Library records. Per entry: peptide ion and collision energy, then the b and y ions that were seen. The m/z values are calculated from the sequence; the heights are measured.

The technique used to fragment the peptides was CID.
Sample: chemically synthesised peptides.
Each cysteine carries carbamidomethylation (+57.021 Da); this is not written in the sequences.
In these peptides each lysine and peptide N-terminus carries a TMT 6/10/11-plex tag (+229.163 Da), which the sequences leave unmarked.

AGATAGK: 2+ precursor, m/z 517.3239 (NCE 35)
<pre>
- [301.207, 440] b1
- [303.195, 10] y4 2+
- [358.229, 290] b2
- [367.224, 20] y6 2+
- [376.276, 330] y1
- [429.266, 550] b3
- [433.297, 550] y2
- [504.334, 640] y3
- [530.314, 350] b4
- [601.351, 260] b5
- [605.382, 700] y4
- [658.372, 170] b6
- [676.419, 510] y5
- [733.441, 1000] y6
</pre>

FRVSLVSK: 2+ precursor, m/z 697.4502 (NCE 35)
<pre>
- [376.276, 771] y1
- [377.239, 314] b1
- [416.766, 114] b5 2+
- [431.284, 29] y6 2+
- [463.308, 800] y2
- [466.300, 57] b6 2+
- [509.816, 143] b7 2+
- [533.340, 514] b2
- [562.376, 428] y3
- [632.408, 257] b3
- [675.460, 914] y4
- [719.440, 86] b4
- [762.492, 600] y5
- [832.524, 229] b5
- [861.561, 1000] y6
- [931.593, 371] b6
- [1017.662, 286] y7
- [1018.625, 514] b7
</pre>

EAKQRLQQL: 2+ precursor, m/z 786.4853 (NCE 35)
<pre>
- [359.213, 130] b1
- [430.250, 50] b2
- [458.287, 20] b4 2+
- [536.337, 180] b5 2+
- [571.864, 50] y7 2+
- [592.879, 90] b6 2+
- [607.383, 880] y8 2+
- [657.404, 750] y5
- [720.938, 1000] b8 2+
- [787.508, 10] b3
- [915.566, 80] b4
- [1071.667, 30] b5
- [1142.721, 90] y7
- [1184.752, 30] b6
- [1213.758, 210] y8
- [1312.810, 30] b7
</pre>

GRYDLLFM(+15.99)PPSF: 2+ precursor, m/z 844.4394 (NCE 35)
<pre>
- [350.171, 111] y3
- [447.224, 1000] y4
- [547.813, 111] b7 2+
- [594.259, 56] y5
- [621.331, 278] b8 2+
- [669.858, 111] b9 2+
- [721.383, 444] b4
- [761.900, 167] b11 2+
- [834.467, 56] b5
- [947.551, 111] b6
- [967.496, 111] y8
- [1094.620, 333] b7
- [1241.655, 778] b8
</pre>

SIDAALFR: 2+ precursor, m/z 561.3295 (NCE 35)
<pre>
- [175.119, 170] y1
- [289.176, 60] y5 2+
- [317.202, 180] b1
- [322.187, 60] y2
- [430.286, 330] b2
- [435.271, 50] y3
- [506.309, 20] y4
- [545.313, 150] b3
- [687.387, 760] b5
- [692.373, 150] y6
- [800.472, 1000] b6
- [805.457, 260] y7
- [947.540, 470] b7
</pre>

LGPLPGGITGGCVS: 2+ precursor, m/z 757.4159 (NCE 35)
<pre>
- [343.254, 60] b1
- [400.276, 20] b2
- [422.170, 10] y4
- [479.192, 40] y5
- [580.240, 190] y6
- [610.413, 1000] b4
- [693.324, 30] y7
- [707.465, 40] b5
- [764.487, 20] b6
- [807.367, 10] y9
- [821.508, 20] b7
- [904.419, 670] y10
- [934.592, 310] b8
- [1035.640, 120] b9
- [1092.661, 40] b10
- [1149.683, 30] b11
- [1171.578, 70] y13
- [1309.714, 40] b12
</pre>

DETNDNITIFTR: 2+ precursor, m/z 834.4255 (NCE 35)
<pre>
- [345.197, 110] b1
- [423.235, 30] y3
- [474.240, 100] b2
- [536.319, 30] y4
- [547.285, 10] y9 2+
- [575.287, 50] b3
- [637.367, 60] y5
- [689.330, 110] b4
- [750.451, 40] y6
- [804.357, 950] b5
- [864.494, 1000] y7
- [918.400, 80] b6
- [979.521, 100] y8
- [1031.484, 60] b7
- [1093.564, 50] y9
- [1132.532, 40] b8
- [1194.611, 100] y10
- [1245.616, 50] b9
- [1323.654, 70] y11
- [1392.684, 30] b10
- [1493.732, 40] b11
</pre>

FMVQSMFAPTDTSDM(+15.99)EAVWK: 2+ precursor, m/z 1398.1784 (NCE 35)
<pre>
- [508.279, 98] b2
- [562.355, 171] y2
- [607.348, 98] b3
- [661.423, 49] y3
- [732.461, 98] y4
- [735.406, 171] b4
- [822.438, 171] b5
- [953.479, 244] b6
- [1008.539, 122] y6
- [1100.547, 585] b7
- [1123.566, 49] y7
- [1144.542, 24] y18 2+
- [1171.584, 1000] b8
- [1210.598, 49] y8
- [1268.637, 24] b9
- [1311.645, 244] y9
- [1369.685, 73] b10
- [1484.712, 244] b11
- [1585.759, 24] b12
- [1624.773, 537] y12
- [1695.810, 171] y13
- [1787.818, 146] b14
- [1842.878, 122] y14
- [1973.919, 24] y15
</pre>

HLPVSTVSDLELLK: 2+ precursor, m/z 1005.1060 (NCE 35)
<pre>
- [367.229, 370] b1
- [376.276, 150] y1
- [480.313, 620] b2
- [482.295, 20] b7 2+
- [489.360, 90] y2
- [577.366, 20] b3
- [583.324, 30] b9 2+
- [602.444, 150] y3
- [639.866, 10] b10 2+
- [676.434, 80] b4
- [704.388, 40] b11 2+
- [731.486, 60] y4
- [760.930, 30] b12 2+
- [763.466, 30] b5
- [821.995, 20] y13 2+
- [844.570, 400] y5
- [864.514, 30] b6
- [959.597, 60] y6
- [963.582, 70] b7
- [1046.630, 170] y7
- [1050.615, 20] b8
- [1145.698, 70] y8
- [1165.641, 230] b9
- [1246.746, 80] y9
- [1278.725, 40] b10
- [1333.778, 140] y10
- [1407.768, 70] b11
- [1432.846, 30] y11
- [1520.852, 40] b12
- [1529.899, 1000] y12
- [1633.936, 70] b13
- [1642.983, 140] y13
</pre>

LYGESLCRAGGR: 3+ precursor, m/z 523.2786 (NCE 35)
<pre>
- [175.119, 70] y1
- [232.140, 10] y2
- [258.654, 20] y5 2+
- [289.162, 50] y3
- [338.669, 40] y6 2+
- [343.254, 80] b1
- [360.199, 140] y4
- [395.211, 40] y7 2+
- [438.727, 1000] y8 2+
- [503.248, 160] y9 2+
- [506.318, 310] b2
- [516.300, 180] y5
- [531.759, 80] y10 2+
- [563.339, 130] b3
- [604.818, 170] b8 2+
- [613.291, 310] y11 2+
- [640.337, 110] b9 2+
- [668.848, 110] b10 2+
- [676.331, 50] y6
- [692.382, 460] b4
- [697.358, 400] b11 2+
- [779.414, 170] b5
- [892.498, 70] b6
- [1052.528, 10] b7
</pre>

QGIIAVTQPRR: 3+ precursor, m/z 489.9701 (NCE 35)
<pre>
- [175.119, 326] y1
- [214.640, 102] y3 2+
- [278.669, 61] y4 2+
- [329.193, 265] y5 2+
- [331.220, 20] y2
- [358.229, 163] b1
- [378.727, 184] y6 2+
- [414.246, 163] y7 2+
- [415.250, 184] b2
- [428.273, 673] y3
- [470.788, 102] y8 2+
- [527.330, 82] y9 2+
- [528.334, 918] b3
- [556.331, 592] y4
- [641.418, 1000] b4
- [647.396, 979] b10 2+
- [657.379, 877] y5
- [712.456, 939] b5
- [756.448, 61] y6
- [811.524, 326] b6
- [827.485, 41] y7
- [912.572, 61] b7
- [1040.630, 41] b8
</pre>

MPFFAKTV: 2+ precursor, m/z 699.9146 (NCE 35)
<pre>
- [361.211, 380] b1
- [458.263, 10] b2
- [519.813, 40] y7 2+
- [576.392, 80] y3
- [590.851, 230] b6 2+
- [605.332, 40] b3
- [641.375, 190] b7 2+
- [647.429, 70] y4
- [752.400, 50] b4
- [794.497, 80] y5
- [823.437, 30] b5
- [941.566, 30] y6
- [1038.619, 1000] y7
</pre>